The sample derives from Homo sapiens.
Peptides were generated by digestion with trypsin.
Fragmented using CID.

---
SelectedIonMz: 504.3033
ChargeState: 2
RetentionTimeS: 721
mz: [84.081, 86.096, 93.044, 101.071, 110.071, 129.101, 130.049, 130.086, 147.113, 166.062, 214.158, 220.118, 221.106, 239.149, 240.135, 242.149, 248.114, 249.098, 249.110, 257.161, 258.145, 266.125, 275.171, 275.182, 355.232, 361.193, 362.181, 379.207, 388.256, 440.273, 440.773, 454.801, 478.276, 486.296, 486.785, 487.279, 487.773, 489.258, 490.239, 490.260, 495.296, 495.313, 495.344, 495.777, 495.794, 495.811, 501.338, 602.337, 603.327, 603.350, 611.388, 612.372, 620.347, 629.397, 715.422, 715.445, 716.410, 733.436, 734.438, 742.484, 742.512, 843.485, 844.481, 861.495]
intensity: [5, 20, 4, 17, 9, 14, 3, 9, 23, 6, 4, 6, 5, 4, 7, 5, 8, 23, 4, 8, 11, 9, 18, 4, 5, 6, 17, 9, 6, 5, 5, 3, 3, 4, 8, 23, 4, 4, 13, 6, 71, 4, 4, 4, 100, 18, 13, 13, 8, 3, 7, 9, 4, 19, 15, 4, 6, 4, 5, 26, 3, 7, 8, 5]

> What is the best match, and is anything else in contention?
QHIQLLQK (prob. 99%)

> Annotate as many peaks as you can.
[(495.79, "p-NH3 2+"), (495.30, "p-H2O 2+"), (742.48, "y6"), (249.10, "b2-NH3"), (147.11, "y1"), (86.10, "imm. L/I"), (629.40, "y5"), (275.17, "y2"), (101.07, "a1"), (362.18, "b3-NH3"), (715.42, "b6-H2O"), (129.10, "y1-H2O"), (490.24, "b4-NH3"), (501.34, "y4"), (602.34, "b5-H2O"), (258.15, "y2-NH3"), (379.21, "b3"), (266.13, "b2"), (612.37, "y5-NH3"), (110.07, "imm. H"), (130.09, "y1-NH3"), (603.33, "b5-NH3"), (248.11, "b2-H2O"), (257.16, "y2-H2O"), (843.49, "b7-H2O"), (388.26, "y3"), (716.41, "b6-NH3"), (84.08, "imm. K-NH3"), (355.23, "int(IQL)"), (242.15, "int(IQ)"), (861.50, "b7"), (440.27, "y7 2+"), (489.26, "b4-H2O"), (733.44, "b6"), (620.35, "b5")]

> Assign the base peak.
You are looking at p-NH3 2+ at m/z 495.794, which corresponds to the whole peptide after loss of ammonia.

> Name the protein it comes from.
Fibrinogen alpha chain (FGA, P02671), residues 150 to 157.